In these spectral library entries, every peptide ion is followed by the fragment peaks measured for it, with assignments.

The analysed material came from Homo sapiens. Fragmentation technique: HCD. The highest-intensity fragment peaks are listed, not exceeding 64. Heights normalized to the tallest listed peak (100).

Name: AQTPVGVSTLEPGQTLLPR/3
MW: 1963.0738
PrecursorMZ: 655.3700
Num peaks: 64
114.04 2
119.31 2
120.08 2
136.08 4
155.08 2 int PG
169.13 4 int PV-CO
177.24 2
183.08 4 b2-NH3
185.38 3
186.13 3
187.15 2 int TL-CO
197.13 3 int PV
199.18 5 int LL-CO
200.10 15 b2
201.09 2
205.10 3
215.14 3 int TL
227.18 3 int LL
230.88 3
243.14 3 int LE
251.10 4
272.17 19 y2
273.03 4
283.14 7 b3-H2O
284.01 13
284.16 4
294.95 5
301.15 7 b3
313.03 13
325.23 4
328.81 3
353.22 4
355.07 4
357.07 12
361.21 4
362.03 4
385.26 7 y3
401.41 4
432.26 6 y8-H2O++
440.25 4
441.27 42 y8++
452.22 4
478.97 4
496.01 3
497.27 3 b5
498.34 6 y4
536.29 4 b6-H2O
554.29 4 b6
599.39 17 y5
618.34 3
635.35 6 b7-H2O
645.88 4
646.36 4
653.37 6 b7
727.17 4
740.40 3 b8
755.40 5
784.47 15 y7
823.43 11 b9-H2O
881.53 100 y8
921.50 4
1010.56 14
1083.55 5
1740.39 4
P(correct): 0.99